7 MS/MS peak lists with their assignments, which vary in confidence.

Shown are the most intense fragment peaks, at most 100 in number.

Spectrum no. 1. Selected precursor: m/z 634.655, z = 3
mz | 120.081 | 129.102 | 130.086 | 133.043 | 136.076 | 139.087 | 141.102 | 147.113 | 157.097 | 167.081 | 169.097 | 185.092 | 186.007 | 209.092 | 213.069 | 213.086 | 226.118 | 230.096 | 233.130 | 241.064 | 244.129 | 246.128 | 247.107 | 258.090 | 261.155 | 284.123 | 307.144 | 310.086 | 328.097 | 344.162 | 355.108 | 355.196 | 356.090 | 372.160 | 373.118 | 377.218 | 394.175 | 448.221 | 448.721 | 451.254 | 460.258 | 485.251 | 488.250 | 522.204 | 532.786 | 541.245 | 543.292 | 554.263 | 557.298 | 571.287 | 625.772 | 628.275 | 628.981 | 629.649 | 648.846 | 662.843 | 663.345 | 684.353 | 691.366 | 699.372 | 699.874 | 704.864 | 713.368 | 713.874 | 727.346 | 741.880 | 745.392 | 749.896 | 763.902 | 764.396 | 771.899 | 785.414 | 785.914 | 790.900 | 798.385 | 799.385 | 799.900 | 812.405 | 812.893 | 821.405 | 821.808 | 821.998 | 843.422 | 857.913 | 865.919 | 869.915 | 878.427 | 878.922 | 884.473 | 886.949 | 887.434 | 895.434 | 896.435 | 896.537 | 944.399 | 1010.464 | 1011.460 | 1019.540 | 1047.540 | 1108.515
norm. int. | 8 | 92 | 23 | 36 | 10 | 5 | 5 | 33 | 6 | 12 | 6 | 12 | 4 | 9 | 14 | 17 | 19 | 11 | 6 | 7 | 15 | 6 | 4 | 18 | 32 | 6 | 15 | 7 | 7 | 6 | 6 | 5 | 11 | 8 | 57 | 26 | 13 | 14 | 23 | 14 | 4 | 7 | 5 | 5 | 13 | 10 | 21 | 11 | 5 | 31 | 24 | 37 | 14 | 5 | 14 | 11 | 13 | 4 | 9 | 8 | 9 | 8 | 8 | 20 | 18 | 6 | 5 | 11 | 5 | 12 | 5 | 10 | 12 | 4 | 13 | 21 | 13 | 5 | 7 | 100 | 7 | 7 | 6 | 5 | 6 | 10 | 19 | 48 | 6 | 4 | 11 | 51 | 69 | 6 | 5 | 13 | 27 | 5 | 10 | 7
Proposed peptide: (+43.01)-GDRLLFRYPYTTDNK (confidence 50%)
Marked peaks:
120.081	Imm-F
129.102	y1-18
130.086	y1-17
136.076	Imm-Y
147.113	y1
244.129	y2-17
261.155	y2
372.160	b3
451.254	b7^2+
485.251	b4
532.786	b8^2+
628.981	prec-17^3+
662.843	b10^2+
663.345	b10^2+ iso1
713.368	b11^2+
745.392	b6
812.405	b13-18^2+
812.893	b13-17^2+
821.405	b13^2+
869.915	b14-17^2+
878.427	b14^2+
884.473	b7-17
1047.540	b8-17

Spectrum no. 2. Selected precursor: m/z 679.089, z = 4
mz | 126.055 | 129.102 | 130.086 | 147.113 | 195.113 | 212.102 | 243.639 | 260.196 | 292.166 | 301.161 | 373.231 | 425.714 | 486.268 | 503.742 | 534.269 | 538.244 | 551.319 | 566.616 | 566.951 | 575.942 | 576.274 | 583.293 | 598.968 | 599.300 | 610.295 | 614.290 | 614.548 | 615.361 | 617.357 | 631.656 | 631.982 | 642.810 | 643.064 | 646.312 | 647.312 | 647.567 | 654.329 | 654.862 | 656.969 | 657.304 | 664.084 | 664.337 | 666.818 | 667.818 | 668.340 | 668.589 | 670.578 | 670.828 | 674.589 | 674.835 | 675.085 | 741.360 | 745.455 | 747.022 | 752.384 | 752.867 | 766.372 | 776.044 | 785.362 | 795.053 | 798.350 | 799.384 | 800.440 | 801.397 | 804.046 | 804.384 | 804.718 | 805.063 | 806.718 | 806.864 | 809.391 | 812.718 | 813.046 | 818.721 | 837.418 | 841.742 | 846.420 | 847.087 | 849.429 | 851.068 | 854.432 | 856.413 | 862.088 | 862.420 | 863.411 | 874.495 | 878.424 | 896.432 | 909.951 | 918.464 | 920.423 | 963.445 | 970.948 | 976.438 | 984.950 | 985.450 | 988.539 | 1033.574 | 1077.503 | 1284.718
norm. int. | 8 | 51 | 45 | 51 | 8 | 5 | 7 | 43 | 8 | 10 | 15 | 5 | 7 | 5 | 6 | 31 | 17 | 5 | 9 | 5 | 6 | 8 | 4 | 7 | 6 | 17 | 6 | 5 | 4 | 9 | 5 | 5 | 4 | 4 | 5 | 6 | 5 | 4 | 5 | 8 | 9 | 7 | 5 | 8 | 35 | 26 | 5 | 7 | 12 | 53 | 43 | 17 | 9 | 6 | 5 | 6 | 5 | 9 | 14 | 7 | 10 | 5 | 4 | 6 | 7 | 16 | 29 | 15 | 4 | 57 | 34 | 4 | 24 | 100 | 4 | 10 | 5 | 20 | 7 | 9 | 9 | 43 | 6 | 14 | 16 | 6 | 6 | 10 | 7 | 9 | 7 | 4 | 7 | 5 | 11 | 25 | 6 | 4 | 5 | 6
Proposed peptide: (+43.01)-TRPNAASHQGRDYDLNEIRSELK (confidence 75%)
Marked peaks:
129.102	y1-18
130.086	y1-17
147.113	y1
212.102	PN internal
260.196	y2
301.161	b2
373.231	y6^2+
486.268	EIRS internal
503.742	b9^2+
538.244	b14^3+
551.319	y9^2+
575.942	b15^3+
576.274	b15^3+ iso1
583.293	b5
654.329	b6
656.969	b17^3+
657.304	b17^3+ iso1
667.818	b12^2+
674.589	prec-18^4+
674.835	prec-17^4+
675.085	prec-17^4+ iso1
741.360	b7
745.455	y6
798.350	b14-17^2+
805.063	y21^3+
806.864	b14^2+
818.721	b21^3+
854.432	y14^2+
856.413	b22^3+
863.411	b15^2+
874.495	y7
878.424	b8
909.951	y15-17^2+
918.464	y15^2+
920.423	b16^2+
976.438	b17-17^2+
984.950	b17^2+
985.450	b17^2+ iso1
988.539	y8

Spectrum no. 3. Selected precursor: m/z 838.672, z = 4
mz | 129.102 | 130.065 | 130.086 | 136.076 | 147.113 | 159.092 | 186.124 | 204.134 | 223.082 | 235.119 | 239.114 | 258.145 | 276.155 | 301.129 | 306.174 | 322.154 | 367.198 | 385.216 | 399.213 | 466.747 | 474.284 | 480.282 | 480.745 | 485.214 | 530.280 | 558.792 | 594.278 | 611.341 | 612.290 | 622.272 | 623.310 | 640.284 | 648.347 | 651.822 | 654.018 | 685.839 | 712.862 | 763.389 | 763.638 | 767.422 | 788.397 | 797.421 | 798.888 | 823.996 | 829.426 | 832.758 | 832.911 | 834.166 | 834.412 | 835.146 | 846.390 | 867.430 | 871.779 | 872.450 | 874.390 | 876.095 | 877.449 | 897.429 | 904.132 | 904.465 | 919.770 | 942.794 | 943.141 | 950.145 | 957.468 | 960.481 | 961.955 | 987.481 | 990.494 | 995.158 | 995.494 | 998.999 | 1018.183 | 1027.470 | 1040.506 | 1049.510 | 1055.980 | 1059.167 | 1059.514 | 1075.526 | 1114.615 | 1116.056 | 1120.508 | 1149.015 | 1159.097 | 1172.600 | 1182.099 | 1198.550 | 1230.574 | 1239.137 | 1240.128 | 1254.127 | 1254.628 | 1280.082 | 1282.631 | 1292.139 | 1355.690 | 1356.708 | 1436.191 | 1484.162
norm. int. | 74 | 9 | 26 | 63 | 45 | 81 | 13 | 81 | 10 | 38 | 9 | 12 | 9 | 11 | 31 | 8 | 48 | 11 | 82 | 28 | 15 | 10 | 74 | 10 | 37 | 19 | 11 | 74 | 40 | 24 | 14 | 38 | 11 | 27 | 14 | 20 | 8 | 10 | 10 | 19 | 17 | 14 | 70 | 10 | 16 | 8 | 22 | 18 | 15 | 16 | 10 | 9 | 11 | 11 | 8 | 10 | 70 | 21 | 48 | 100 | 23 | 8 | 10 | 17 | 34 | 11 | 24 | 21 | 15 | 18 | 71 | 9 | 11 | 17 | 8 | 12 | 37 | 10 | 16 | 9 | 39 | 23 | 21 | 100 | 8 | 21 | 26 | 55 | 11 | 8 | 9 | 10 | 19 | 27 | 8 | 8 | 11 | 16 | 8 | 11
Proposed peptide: GGWTTHPHIPWIRVDPEC(+57.02)RC(+57.02)AVMLLYGK picked at isotope +2 (confidence 90%)
Mods: carbamidomethylation on C18 and carbamidomethylation on C20
Theoretical neutral mass: 3348.6471 Da
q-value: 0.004
Protein's organism: Trichoplusia ni
Residues whose order the peaks leave open: G1-W3, T4-H6, P10-D15, P16-E17, C18-V22
Marked peaks:
129.102	y1-18
130.086	y1-17
136.076	Imm-Y
147.113	y1
159.092	Imm-W
186.124	y2-18
204.134	y2
301.129	b3
367.198	y3
480.282	y4
485.214	b5-18
612.290	a6
622.272	b6-18
640.284	b6
685.839	y11^2+
767.422	PWIRVD internal
788.397	y19^3+
798.888	y13^2+
871.779	y21^3+
874.390	b8
876.095	b22^3+
877.449	b15^2+
897.429	y15-17^2+
904.132	y22^3+
904.465	y22^3+ iso1
919.770	b23^3+
957.468	b24^3+
987.481	b9
990.494	b17^2+
995.158	b25^3+
995.494	b25^3+ iso1
1049.510	b26^3+
1182.099	y19^2+
1355.690	y22^2+

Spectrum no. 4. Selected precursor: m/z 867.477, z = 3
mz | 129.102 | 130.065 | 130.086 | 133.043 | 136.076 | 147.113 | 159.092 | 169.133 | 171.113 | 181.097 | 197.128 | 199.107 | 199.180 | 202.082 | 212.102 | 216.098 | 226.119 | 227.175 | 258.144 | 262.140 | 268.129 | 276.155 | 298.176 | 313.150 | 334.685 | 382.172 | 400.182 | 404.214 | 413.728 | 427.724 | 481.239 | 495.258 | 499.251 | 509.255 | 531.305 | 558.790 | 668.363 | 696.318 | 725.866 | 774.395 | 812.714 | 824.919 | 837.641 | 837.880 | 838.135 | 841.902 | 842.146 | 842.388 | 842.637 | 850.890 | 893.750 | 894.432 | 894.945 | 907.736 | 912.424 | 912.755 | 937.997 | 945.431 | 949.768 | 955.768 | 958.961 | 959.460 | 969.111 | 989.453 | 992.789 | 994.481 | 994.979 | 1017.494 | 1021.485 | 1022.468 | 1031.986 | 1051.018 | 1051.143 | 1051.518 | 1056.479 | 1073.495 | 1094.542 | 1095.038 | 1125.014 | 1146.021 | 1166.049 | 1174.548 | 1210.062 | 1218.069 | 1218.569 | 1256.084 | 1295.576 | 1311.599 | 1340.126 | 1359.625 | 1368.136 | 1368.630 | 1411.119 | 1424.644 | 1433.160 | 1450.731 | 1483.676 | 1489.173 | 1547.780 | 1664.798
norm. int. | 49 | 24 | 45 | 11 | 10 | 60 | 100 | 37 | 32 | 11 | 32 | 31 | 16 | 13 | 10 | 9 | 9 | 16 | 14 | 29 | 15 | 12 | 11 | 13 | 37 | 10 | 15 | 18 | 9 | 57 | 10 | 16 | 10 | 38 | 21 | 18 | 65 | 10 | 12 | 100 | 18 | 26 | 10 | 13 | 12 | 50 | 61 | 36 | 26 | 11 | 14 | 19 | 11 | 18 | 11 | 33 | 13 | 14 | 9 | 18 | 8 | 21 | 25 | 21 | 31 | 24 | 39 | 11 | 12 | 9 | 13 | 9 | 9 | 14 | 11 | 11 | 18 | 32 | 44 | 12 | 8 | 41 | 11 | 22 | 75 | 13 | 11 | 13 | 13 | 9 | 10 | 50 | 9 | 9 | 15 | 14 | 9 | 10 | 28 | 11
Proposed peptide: IISPNTVLLTPPSTAISYRNENAK picked at isotope +1 (confidence 90%)
Mods: none
Theoretical neutral mass: 2598.4017 Da
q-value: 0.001
Protein's organism: Trichoplusia ni
Residues whose order the peaks leave open: S3-V7, P12-A15, I16-S17, Y18-A23
Marked peaks:
129.102	y1-18
130.086	y1-17
136.076	Imm-Y
147.113	y1
199.180	a2
227.175	b2
725.866	y13^2+
774.395	y14^2+
824.919	y15^2+
894.432	y7
937.997	y17^2+
1094.542	y9
1450.731	y13
1547.780	y14

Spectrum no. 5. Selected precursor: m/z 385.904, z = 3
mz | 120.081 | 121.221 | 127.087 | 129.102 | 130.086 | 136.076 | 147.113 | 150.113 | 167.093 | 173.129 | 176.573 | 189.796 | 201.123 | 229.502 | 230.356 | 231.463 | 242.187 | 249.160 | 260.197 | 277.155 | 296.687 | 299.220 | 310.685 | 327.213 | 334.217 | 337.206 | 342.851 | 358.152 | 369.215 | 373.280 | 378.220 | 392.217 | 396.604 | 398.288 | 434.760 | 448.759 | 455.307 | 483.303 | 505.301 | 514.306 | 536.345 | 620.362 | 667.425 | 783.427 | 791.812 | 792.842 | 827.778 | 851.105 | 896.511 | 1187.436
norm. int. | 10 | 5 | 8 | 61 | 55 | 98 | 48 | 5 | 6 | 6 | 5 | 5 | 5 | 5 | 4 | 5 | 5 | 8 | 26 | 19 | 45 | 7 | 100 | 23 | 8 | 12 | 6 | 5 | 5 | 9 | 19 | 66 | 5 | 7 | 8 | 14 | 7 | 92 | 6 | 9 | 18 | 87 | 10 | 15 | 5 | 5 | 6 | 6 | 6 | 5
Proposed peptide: (+57.02)-RLVGHYLLK (confidence 70%)
Marked peaks:
129.102	y1-18
130.086	y1-17
136.076	Imm-Y
147.113	y1
242.187	y2-18
249.160	YL-28 internal
260.197	y2
277.155	YL internal
299.220	a2
310.685	b5^2+
327.213	b2
337.206	y5^2+
358.152	GHY internal
373.280	y3
392.217	b6^2+
398.288	a3
448.759	b7^2+
455.307	a4
483.303	b4
505.301	b8^2+
536.345	y4
620.362	b5
783.427	b6
896.511	b7

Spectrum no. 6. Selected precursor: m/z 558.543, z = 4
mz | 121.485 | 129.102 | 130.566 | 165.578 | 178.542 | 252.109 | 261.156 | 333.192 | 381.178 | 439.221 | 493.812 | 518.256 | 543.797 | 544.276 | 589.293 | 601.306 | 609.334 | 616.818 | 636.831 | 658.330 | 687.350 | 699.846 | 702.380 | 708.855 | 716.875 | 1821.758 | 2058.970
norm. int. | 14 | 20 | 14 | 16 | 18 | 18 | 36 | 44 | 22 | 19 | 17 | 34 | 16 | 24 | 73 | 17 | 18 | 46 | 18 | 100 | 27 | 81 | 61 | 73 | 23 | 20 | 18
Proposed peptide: unknown

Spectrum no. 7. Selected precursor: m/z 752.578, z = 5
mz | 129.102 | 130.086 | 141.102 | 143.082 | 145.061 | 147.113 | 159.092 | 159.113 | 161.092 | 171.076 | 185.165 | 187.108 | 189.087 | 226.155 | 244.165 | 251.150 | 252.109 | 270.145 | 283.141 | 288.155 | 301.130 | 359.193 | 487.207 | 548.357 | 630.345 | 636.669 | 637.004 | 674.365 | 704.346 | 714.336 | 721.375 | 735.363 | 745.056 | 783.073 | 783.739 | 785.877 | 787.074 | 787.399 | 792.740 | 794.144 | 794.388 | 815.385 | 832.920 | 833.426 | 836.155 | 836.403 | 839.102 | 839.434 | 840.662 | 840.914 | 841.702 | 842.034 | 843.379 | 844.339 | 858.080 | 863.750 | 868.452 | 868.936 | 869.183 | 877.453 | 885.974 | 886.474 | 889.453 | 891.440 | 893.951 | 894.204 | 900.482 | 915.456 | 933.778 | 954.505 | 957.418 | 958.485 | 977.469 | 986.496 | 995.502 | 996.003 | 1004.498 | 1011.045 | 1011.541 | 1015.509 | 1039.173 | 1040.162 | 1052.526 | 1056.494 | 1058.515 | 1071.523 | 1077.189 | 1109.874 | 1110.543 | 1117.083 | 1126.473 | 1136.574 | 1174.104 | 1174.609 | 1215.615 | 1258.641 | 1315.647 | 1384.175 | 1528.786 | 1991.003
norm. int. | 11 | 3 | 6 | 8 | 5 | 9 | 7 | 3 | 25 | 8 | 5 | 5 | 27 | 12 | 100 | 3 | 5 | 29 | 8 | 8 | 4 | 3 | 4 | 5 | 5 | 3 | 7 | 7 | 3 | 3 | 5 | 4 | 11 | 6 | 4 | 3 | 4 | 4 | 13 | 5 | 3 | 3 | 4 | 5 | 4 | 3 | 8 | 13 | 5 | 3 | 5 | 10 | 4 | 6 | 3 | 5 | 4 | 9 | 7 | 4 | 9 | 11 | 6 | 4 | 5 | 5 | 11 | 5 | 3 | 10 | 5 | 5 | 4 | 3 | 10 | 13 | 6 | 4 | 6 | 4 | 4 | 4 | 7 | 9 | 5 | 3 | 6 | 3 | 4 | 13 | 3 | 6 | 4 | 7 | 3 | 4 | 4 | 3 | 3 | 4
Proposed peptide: TSVIWYHNENPANPDIHNTVRATLN(+0.98)GNVSLADPK (confidence 85%)
Mods: deamidation on N25
Theoretical neutral mass: 3757.8449 Da
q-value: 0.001
Protein's organism: Trichoplusia ni
Residues whose order the peaks leave open: T1-S2, I4-N10, P11-A12, P14-D15, N18-L24, G26-V28, S29-L30
Marked peaks:
129.102	y1-18
130.086	y1-17
147.113	y1
159.092	Imm-W
159.113	SV-28 internal
161.092	a2
171.076	b2-18
187.108	SV internal
189.087	b2
226.155	y2-18
244.165	y2
251.150	IH internal
252.109	HN internal
270.145	b3-18
283.141	NPA internal
288.155	b3
301.130	YH internal
359.193	y3
487.207	WYH internal
630.345	y6
636.669	y18^3+
637.004	y18^3+ iso1
674.365	y19^3+
745.056	y21^3+
783.073	y22^3+
839.102	y24^3+
839.434	y24^3+ iso1
877.453	y17-17^2+
885.974	y17^2+
886.474	y17^2+ iso1
900.482	y9
915.456	b24^3+
954.505	y18^2+
1011.045	y19^2+
1011.541	y19^2+ iso1
1015.509	y10
1110.543	b30^3+
1117.083	y21^2+
1174.104	y22^2+
1174.609	y22^2+ iso1

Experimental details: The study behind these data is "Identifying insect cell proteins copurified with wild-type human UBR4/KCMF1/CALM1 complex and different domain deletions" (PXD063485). The biological source of the sample is Trichoplusia ni. The sample: strain: High Five cells; material: purified recombinant human UBR4/KCMF1/CALM1 complex with copurified insect proteins; extract: HisTrap affinity and size-exclusion purification. Proteolytic enzyme: trypsin. Fragmentation was carried out by HCD, with Orbitrap Exploris 480 as the instrument.